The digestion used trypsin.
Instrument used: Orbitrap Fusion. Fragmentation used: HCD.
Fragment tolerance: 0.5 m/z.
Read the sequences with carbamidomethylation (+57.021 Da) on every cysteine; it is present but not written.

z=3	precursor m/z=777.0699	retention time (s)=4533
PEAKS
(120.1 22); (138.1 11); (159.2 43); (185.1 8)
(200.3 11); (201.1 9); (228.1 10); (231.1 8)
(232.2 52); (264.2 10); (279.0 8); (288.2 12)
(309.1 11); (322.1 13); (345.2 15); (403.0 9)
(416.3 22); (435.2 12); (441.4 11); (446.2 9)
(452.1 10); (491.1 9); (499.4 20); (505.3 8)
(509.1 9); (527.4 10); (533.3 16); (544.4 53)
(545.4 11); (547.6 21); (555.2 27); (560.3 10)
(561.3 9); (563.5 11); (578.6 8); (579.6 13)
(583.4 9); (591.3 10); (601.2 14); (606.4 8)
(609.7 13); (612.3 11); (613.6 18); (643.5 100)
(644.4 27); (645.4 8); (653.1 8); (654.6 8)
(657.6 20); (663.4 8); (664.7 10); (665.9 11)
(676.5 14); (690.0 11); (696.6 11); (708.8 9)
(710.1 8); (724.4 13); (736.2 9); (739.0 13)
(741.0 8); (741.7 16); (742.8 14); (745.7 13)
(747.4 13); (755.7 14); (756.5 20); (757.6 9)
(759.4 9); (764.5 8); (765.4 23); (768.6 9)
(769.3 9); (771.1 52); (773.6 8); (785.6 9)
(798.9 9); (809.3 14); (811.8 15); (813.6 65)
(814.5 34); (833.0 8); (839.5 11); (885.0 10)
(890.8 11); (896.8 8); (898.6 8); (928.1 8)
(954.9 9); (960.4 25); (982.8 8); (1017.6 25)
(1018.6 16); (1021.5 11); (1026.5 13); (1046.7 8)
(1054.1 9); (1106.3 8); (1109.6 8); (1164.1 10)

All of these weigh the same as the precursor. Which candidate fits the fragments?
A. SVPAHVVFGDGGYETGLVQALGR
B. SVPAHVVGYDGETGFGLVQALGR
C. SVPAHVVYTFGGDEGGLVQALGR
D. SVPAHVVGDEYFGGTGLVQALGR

Final answer: B, SVPAHVVGYDGETGFGLVQALGR. Matched b and y fragment ions: 13 for A, 18 for B, 14 for C and 12 for D.

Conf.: 99%
Peak identities:
- immonium F, 120.1
- a2, 159.2
- y2, 232.2
- y3, 345.2
- y4, 416.3
- y5-NH3, 527.4
- y5, 544.4
- y5 isotope, 545.4
- b6, 591.3
- b12++, 606.4
- y6, 643.5
- y6 isotope, 644.4
- y13++, 653.1
- b8, 747.4
- y7, 756.5
- y7 isotope, 757.6
- precursor-H2O+++, 771.1
- y8, 813.6
- y8 isotope, 814.5
- y10, 1017.6
- y10 isotope, 1018.6